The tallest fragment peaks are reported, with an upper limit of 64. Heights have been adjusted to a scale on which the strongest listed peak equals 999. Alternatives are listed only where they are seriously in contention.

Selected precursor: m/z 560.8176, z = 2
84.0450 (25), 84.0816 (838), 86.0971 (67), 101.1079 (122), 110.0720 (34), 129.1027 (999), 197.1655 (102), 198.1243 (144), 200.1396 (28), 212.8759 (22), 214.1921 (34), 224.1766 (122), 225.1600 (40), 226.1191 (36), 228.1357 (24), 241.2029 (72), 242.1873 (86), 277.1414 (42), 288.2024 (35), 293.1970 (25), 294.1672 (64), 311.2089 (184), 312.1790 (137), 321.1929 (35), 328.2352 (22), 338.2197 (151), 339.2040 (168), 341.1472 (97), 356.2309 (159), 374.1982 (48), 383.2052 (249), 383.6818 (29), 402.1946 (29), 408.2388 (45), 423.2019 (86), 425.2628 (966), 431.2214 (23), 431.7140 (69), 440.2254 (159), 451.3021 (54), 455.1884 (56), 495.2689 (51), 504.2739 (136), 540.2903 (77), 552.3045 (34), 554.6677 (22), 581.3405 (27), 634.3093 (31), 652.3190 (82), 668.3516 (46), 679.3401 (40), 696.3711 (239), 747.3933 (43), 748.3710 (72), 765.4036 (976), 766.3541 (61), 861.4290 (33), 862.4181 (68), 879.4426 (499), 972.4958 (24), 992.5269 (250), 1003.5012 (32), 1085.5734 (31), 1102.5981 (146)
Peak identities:
mz,ion
288.2024,y2 +RL
425.2628,y3 +H
540.2903,y4 +D
668.3516,y5 +Q
765.4036,y6 +P
383.2052,y6++
879.4426,y7 +N
440.2254,y7++
992.5269,y8 +L
242.1873,b2 +KL
356.2309,b3 +N
581.3405,b5 +PQ
696.3711,b6 +D
495.2689,b8++ +HR
408.2388,y3-NH3
747.3933,y6-H2O
748.3710,y6-NH3
374.1982,y6-H2O++
861.4290,y7-H2O
862.4181,y7-NH3
431.2214,y7-H2O++
431.7140,y7-NH3++
224.1766,b2-H2O
225.1600,b2-NH3
338.2197,b3-H2O
339.2040,b3-NH3
679.3401,b6-NH3
972.4958,b8-NH3
101.1079,a1
214.1921,a2
328.2352,a3
552.3045,parent-NH3++
198.1243,internal PQ-CO
200.1396,internal LN-CO
226.1191,internal PQ
228.1357,internal LN
294.1672,internal HR
341.1472,internal PQD
455.1884,internal NPQD
634.3093,internal PQDHR
84.0450,Imm-Q-NH3
84.0816,Imm-K-NH3
86.0971,Imm-L/I
110.0720,Imm-H
Proposed sequence: KLNPQDHRL - very strong
Modifications: none
Chemical formula: C48H81N17O14
Precursor mass error: +5.1 ppm
Taxon: Homo sapiens
Precursor neutral mass: 1119.621 Da
Order not fixed by the main ion series: none

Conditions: The sample was prepared from Homo sapiens. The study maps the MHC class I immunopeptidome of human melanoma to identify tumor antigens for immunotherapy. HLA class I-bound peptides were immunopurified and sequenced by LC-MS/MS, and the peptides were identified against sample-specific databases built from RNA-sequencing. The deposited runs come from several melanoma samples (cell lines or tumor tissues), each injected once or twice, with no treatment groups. Digestion protocol: none (no protease). Instrument of acquisition: orbitrap.